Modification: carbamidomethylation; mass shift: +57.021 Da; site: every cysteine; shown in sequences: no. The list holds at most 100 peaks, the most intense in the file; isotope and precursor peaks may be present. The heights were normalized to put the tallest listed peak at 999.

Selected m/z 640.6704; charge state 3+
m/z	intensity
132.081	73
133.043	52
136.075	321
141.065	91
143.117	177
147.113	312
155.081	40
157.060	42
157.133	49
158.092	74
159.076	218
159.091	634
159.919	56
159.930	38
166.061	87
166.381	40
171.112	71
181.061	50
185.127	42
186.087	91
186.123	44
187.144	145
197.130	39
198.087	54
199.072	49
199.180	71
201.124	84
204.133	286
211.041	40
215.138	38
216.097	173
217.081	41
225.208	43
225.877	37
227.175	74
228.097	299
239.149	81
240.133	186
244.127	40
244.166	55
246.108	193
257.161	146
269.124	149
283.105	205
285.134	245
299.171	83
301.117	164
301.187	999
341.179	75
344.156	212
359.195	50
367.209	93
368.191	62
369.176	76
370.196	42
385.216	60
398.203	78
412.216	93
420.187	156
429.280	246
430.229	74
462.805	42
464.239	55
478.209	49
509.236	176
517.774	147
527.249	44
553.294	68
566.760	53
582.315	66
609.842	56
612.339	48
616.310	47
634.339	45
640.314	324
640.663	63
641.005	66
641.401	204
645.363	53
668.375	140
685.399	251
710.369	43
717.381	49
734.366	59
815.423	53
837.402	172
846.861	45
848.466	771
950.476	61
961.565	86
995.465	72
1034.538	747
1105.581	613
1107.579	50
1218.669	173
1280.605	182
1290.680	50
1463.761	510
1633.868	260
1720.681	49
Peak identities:
136.075 → Imm-Y
141.065 → b2-H2O
143.117 → GI-CO internal
147.113 → y1
155.081 → PG internal
157.133 → AL-CO internal
158.092 → QG-CO internal
159.076 → b2
159.091 → Imm-W
171.112 → GI internal
185.127 → AL internal
186.087 → QG internal
186.123 → y2-H2O
198.087 → SQ-H2O internal
201.124 → IS internal
204.133 → y2
216.097 → SQ internal
228.097 → SSA-H2O internal
246.108 → SSA internal
257.161 → QK internal
269.124 → b3-H2O
299.171 → QGI internal
301.187 → y3
344.156 → b4
359.195 → ISSA internal
385.216 → QQK internal
420.187 → YQQ internal
429.280 → y4
478.209 → WYQ internal
517.774 → y8^2
527.249 → b6-NH3
553.294 → y9^2
609.842 → y10^2
668.375 → y6-NH3
685.399 → y6
815.423 → b9
848.466 → y7
1034.538 → y8
1105.581 → y9
1218.669 → y10
1463.761 → y13
1633.868 → y15
Peptide call: ASQGISSALAWYQQKPGK (99%)
Modified residues: none
Molecular formula: C86H134N24O26
Theoretical neutral mass: 1918.9901 Da
Mass error: -0.4 ppm
Matched intensity: 66%
Bond coverage: 13 of 17
Protein: Immunoglobulin kappa variable 1D-13 (IGKV1D-13, A0A0B4J2D9)
Location: 47-64
Taxon: Homo sapiens
Stretches of unproven order: A1-S2, S6-A8

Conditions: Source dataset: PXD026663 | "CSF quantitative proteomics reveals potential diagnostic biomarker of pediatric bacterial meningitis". Sampled organism(s): Homo sapiens. Experimental condition: material: cerebrospinal fluid. Proteolytic enzyme: trypsin. Acquisition instrument: Q Exactive. Fragment peaks have been charge-reduced to 1+ wherever their charge could be determined.